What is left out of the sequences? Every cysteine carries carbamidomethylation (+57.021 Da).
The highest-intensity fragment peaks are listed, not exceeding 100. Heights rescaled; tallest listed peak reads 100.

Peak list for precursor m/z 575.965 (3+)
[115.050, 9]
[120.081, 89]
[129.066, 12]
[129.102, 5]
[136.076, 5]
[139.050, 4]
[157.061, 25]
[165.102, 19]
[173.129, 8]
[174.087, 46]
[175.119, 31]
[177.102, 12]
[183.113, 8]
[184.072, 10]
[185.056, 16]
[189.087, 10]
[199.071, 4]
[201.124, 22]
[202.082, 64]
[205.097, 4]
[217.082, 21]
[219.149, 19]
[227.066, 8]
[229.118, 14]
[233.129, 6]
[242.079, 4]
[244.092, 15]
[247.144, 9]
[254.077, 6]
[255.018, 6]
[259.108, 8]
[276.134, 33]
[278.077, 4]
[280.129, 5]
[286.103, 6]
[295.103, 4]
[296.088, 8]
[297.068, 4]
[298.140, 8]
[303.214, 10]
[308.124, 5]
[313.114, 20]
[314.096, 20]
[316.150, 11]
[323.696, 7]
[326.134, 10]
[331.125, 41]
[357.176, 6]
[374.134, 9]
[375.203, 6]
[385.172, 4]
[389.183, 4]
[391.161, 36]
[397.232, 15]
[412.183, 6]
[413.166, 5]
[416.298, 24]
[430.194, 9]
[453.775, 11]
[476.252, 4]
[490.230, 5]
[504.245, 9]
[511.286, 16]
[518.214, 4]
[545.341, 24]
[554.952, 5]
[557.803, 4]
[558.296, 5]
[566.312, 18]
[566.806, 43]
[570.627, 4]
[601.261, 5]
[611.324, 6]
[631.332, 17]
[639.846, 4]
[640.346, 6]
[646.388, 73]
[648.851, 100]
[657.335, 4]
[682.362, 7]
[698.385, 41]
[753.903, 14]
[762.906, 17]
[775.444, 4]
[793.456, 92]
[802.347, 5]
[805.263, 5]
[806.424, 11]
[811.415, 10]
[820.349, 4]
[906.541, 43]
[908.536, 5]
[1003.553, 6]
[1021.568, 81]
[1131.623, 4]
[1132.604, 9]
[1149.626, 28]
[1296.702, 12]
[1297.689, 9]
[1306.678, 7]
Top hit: NSEVFQDLFTELKR - near certain
Modifications: none; Source protein: Glypican-6 (GPC6, Q9Y625); Protein positions: 135-148; Neutral mass: 1724.873 Da
Identified fragments:
120.081 → immonium F
174.087 → a2
175.119 → y1
184.072 → b2-H2O
185.056 → b2-NH3
189.087 → SE-CO internal
199.071 → SE-H2O internal
201.124 → EV-CO internal
202.082 → b2
217.082 → SE internal
219.149 → VF-CO internal
229.118 → EV internal
244.092 → QD internal
247.144 → VF internal
276.134 → FQ internal
298.140 → SEV-H2O internal
303.214 → y2
313.114 → b3-H2O
314.096 → b3-NH3
316.150 → SEV internal
323.696 → y5++
331.125 → b3
357.176 → QDL internal
375.203 → VFQ internal
391.161 → FQD internal
397.232 → y6++
412.183 → b4-H2O
413.166 → b4-NH3
416.298 → y3
430.194 → b4
453.775 → y7++
490.230 → VFQD internal
504.245 → EVFQ internal
511.286 → y8++
545.341 → y4
566.312 → y9-H2O++
566.806 → y9-NH3++
639.846 → y10-H2O++
646.388 → y5
648.851 → y10++
698.385 → y11++
753.903 → y12-H2O++
762.906 → y12++
775.444 → y6-H2O
793.456 → y6
806.424 → y13++
820.349 → b7
906.541 → y7
1003.553 → y8-H2O
1021.568 → y8
1131.623 → y9-H2O
1132.604 → y9-NH3
1149.626 → y9
1296.702 → y10

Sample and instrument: Sample origin: Homo sapiens. Spectra were acquired by HCD fragmentation.